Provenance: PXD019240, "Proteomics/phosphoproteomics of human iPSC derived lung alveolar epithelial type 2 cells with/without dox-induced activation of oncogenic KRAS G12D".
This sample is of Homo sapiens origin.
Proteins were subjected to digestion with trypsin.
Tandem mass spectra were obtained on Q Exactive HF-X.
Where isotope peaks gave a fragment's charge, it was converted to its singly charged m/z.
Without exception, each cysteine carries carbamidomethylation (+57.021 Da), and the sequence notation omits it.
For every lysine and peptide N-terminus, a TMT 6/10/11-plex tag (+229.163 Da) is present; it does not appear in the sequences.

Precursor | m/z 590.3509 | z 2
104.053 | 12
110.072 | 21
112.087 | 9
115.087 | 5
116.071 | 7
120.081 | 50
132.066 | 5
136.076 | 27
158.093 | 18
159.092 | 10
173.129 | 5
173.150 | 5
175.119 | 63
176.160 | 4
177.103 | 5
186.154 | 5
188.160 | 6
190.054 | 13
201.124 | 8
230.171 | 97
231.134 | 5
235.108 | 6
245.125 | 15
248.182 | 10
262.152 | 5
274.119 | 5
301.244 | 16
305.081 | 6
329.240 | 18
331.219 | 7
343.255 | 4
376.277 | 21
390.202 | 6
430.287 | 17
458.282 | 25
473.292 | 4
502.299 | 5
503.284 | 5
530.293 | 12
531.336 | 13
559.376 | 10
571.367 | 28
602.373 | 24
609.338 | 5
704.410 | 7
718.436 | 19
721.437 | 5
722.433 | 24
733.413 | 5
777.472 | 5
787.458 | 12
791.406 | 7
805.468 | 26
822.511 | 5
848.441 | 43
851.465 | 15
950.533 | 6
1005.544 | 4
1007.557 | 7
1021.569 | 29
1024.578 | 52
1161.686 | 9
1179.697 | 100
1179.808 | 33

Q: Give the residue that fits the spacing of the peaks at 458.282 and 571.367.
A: The interval measures 113.085 and matches leucine or isoleucine (L/I), residue mass 113.084.

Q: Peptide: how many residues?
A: 8 amino acid residues.

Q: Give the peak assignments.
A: 175.119 [y1 +R]; 262.152 [y2 +S]; 609.338 [y5 +FSL]; 851.465 [y7 +EL]; 329.240 [b1 +V]; 458.282 [b2 +E]; 571.367 [b3 +L]; 718.436 [b4 +F]; 805.468 [b5 +S]; 158.093 [y1-17]; 245.125 [y2-17]; 704.410 [y6-18]; 787.458 [b5-18]; 301.244 [a1]; 430.287 [a2]; 777.472 [a5]; 1179.697 [prec]; 390.202 [int. ELF]; 112.087 [imm. R-17]; 120.081 [imm. F]; 230.171 [intact tag]

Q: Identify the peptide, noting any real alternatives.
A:
#1 VELFSLSR (99%)

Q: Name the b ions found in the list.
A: b1, b2, b3, b4 and b5.

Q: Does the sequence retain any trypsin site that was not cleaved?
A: None present.

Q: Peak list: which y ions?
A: y1, y2, y5 and y7.